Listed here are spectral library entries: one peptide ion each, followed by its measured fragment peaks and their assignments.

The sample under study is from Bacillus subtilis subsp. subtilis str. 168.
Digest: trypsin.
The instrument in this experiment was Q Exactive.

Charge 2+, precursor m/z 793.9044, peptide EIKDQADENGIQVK
106.54 4
129.10 100 y_1-H2O
130.09 4 y_1-NH3
147.11 20 y_1
195.09 4
211.81 29
215.14 20 a_2
224.04 11
244.13 6 internal KD
246.18 20 y_2
356.23 7 y_3-H2O
374.24 9 y_3
450.24 4
468.24 7 b_4-H2O
658.39 8 y_6
672.84 12 y_12++
687.29 5
785.41 9
973.49 10 y_9
1216.58 27 y_11
ID confidence: confident

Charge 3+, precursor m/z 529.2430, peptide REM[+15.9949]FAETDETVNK
101.07 13
102.06 17 immonium E
109.37 6
110.07 34
120.08 100 immonium F
120.72 6
129.10 85 y_1-H2O
130.09 22 y_1-NH3
136.08 16
147.11 48 y_1
173.09 8
175.12 15
191.12 12
207.11 23
213.97 14
226.12 7
229.97 33
230.98 23
231.09 6
242.19 18
261.16 31 y_2
266.90 50
270.14 31
284.17 8
288.16 24
288.97 18
290.98 80
321.94 34
337.94 33
347.96 14
364.96 50
433.19 47 b_3
461.27 10 y_4
552.26 16 a_4
580.26 40 b_4
651.30 17
695.42 10
748.23 12
780.33 14 b_6
806.39 7 y_7
1619.09 8
ID confidence: confident